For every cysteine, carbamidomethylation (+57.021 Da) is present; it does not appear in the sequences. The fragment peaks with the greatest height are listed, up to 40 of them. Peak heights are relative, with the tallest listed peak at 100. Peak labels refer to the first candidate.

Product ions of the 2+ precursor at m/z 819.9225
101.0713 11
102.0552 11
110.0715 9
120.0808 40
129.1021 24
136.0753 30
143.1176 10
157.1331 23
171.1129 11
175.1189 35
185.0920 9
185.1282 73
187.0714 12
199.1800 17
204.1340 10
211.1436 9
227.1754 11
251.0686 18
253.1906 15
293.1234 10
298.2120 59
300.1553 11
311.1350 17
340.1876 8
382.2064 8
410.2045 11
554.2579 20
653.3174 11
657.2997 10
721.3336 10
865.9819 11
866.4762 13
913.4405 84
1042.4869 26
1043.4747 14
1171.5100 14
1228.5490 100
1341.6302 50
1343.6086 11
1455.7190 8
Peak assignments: 102.06: Imm-E; 136.08: Imm-Y; 143.12: LG-CO internal; 157.13: a(2); 171.11: LG internal; 175.12: y(1); 185.13: b(2); 187.07: GE internal; 199.18: IL-CO internal; 227.18: IL internal; 298.21: b(3); 300.16: LGE internal; 554.26: y(4); 913.44: y(7); 1042.49: y(8); 1228.55: y(10); 1341.63: y(11)
Interpretation: LAILGEEPYVSYER (almost certain, 99%)
Modifications: none
Precursor mass error: +0.2 ppm
Intensity explained: 66%
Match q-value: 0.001
Protein's organism: Chlorella vulgaris
Observed mass: 1637.830 Da
Residues the ladder does not order: L1-A2, G5-E6, P8-V10, S11-E13

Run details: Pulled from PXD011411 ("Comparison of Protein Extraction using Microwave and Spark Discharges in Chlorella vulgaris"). The sample derives from Chlorella vulgaris. Sample conditions: material: whole cells; treatment: spark discharge; extract: pellet; time: directly processed. The protein sample was treated with trypsin for digestion. Precursors were fragmented using HCD; instrument: Q Exactive.